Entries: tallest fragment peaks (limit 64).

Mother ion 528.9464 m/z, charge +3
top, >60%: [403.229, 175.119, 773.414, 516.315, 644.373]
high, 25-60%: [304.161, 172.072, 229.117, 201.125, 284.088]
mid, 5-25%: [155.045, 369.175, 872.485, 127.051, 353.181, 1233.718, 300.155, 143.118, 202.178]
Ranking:
- GNELDLAVEQLVER (prob. 99%)
Calculated monoisotopic mass: 1583.8155 Da
Error: +1.2 ppm
Bond coverage: 8 of 13
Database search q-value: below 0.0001
Fragment assignments:
m/z 155.045: b2-NH3
m/z 172.072: b2
m/z 175.119: y1
m/z 201.125: LD-CO internal
m/z 229.117: LD internal
m/z 284.088: b3-NH3
m/z 300.155: DLA internal
m/z 304.161: y2
m/z 403.229: y3
m/z 516.315: y4
m/z 644.373: y5
m/z 773.414: y6
m/z 872.485: y7

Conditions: Sample source (organism): Microbacterium sp. Experimental condition: strain: HG3. The digesting enzyme was trypsin. For these measurements the instrument was Q Exactive HF.